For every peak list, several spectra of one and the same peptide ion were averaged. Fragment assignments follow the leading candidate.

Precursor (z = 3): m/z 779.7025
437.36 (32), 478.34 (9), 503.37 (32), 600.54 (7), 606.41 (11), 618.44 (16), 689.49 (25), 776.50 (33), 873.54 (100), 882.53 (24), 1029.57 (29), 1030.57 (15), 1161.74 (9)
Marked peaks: 437.36 -> y8²⁺, 478.34 -> b4, 503.37 -> y4, 600.54 -> y5-H2O, 606.41 -> b5, 618.44 -> y5, 689.49 -> y6, 776.50 -> y7, 873.54 -> y8, 882.53 -> b7, 1029.57 -> b8, 1030.57 -> b8+i, 1161.74 -> y11
Potential peptides: {"VLHQQM[Oxidation]EFFSSNPSADTLNR": "99%"}
Modified residues: oxidation on M6; Matched intensity: 100%

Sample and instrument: Species: Zea mays. Fragmentation type: HCD. Fragment m/z values are accurate only to about 0.5.